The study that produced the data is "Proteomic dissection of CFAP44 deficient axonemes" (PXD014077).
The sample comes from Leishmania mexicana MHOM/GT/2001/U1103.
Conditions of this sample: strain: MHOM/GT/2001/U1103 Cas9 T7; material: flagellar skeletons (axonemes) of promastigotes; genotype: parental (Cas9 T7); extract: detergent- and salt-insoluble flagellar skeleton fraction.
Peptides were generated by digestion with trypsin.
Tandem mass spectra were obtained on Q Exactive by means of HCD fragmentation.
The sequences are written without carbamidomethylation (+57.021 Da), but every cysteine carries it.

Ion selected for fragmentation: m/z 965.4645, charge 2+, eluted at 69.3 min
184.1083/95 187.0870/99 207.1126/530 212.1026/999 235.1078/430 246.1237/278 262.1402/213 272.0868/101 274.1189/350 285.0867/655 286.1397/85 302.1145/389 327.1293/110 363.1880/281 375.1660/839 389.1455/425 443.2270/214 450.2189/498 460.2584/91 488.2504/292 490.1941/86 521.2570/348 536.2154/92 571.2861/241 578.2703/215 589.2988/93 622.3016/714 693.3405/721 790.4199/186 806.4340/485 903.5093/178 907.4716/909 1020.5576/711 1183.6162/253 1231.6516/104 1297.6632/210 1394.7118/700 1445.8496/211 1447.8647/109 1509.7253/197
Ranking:
1. FSWDPNYLTLATASTDK, 99%
Modified residues: none
Calculated monoisotopic mass: 1928.9156 Da
Share of listed intensity explained: 80%
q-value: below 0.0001
Protein's organism: Leishmania mexicana
Neutral mass: 1928.914 Da
Stretches of unproven order: F1-S2, W3-D4, D16-K17
Explained peaks:
- 184.1083: int PN-CO
- 207.1126: a(2)
- 212.1026: int PN
- 235.1078: b(2)
- 246.1237: int SW-CO
- 262.1402: y(2)
- 274.1189: int SW
- 302.1145: int WD
- 327.1293: int DPN
- 363.1880: y(3)
- 375.1660: int PNY
- 389.1455: int SWD
- 450.2189: y(4)
- 488.2504: int PNYL
- 490.1941: int DPNY
- 521.2570: y(5)
- 536.2154: b(4)
- 589.2988: int PNYLT
- 622.3016: y(6)
- 693.3405: y(7)
- 806.4340: y(8)
- 907.4716: y(9)
- 1020.5576: y(10)
- 1183.6162: y(11)
- 1297.6632: y(12)
- 1394.7118: y(13)